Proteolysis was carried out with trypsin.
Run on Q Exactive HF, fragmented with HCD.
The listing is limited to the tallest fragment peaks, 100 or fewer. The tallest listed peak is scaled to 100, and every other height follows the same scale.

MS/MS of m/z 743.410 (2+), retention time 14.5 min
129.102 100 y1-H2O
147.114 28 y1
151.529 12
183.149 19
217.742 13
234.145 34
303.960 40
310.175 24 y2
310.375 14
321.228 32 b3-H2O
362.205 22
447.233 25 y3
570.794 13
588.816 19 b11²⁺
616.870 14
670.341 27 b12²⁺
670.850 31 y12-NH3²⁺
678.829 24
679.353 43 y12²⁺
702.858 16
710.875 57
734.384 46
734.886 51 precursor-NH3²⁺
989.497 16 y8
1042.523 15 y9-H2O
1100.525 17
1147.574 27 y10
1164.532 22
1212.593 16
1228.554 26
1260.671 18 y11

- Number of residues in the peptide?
  Residue count: 13.

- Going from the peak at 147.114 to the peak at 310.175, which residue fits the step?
  The two peaks differ by 163.061; this matches tyrosine (Y), residue mass 163.063.

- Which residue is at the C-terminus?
  Lysine, written K.

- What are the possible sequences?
  KPISADAKEVHYK
Confidence in the match: 99%